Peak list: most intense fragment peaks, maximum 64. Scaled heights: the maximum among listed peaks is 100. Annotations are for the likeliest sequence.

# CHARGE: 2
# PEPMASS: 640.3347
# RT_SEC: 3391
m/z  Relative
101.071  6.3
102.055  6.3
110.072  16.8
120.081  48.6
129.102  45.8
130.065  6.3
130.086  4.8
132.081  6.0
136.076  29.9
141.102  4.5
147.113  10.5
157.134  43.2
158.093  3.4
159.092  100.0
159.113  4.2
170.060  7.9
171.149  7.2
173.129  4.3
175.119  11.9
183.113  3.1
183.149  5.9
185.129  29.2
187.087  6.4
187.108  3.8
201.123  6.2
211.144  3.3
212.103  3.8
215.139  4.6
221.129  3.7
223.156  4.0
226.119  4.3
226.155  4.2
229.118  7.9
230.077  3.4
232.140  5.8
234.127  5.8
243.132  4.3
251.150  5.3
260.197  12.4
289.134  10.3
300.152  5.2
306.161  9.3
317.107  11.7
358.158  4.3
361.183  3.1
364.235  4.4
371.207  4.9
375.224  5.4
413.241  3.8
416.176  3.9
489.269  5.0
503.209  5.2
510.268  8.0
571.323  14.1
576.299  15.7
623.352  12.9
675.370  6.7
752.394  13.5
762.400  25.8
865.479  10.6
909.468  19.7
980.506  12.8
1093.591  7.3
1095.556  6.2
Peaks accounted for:
m/z 159.092: imm(W)
m/z 120.081: imm(F)
m/z 129.102: y1-H2O
m/z 157.134: a2
m/z 185.129: b2
m/z 762.400: y7
m/z 909.468: y8
m/z 576.299: y5
m/z 260.197: y2
m/z 317.107: int(SND)
m/z 147.113: y1
m/z 229.118: int(DL)
m/z 675.370: y6
m/z 1095.556: y9
m/z 201.123: int(DL-CO)
m/z 375.224: y3
m/z 489.269: y4
m/z 371.207: b3
m/z 130.086: y1-NH3
m/z 159.113: int(SV-CO)
m/z 416.176: int(VSND)
m/z 187.108: int(SV)
m/z 230.077: int(ND)
Putative peptide: ALWFSVSNDLK (very likely, 90%)
Mods: none
Monoisotopic mass: 1278.6608 Da
Error: -4.7 ppm
Matched intensity: 59%
Bonds covered: 9 of 10
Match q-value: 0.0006
Measured neutral mass: 1278.655 Da
Likely interfering peptide: LALDIEIATYR (2+), giving y1 175.119, b4 413.241, y4 510.268, y5 623.352, y6 752.394, y7 865.479, y8 980.506, y9 1093.591

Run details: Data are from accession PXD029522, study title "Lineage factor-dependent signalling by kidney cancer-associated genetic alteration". Source organism: Homo sapiens. Recorded for this sample: material: cells; health: clear cell renal cell carcinoma; treatment: anti-PAX8 pull-down. Protease: trypsin. The mass spectrometer used was Q Exactive, with HCD as the fragmentation method.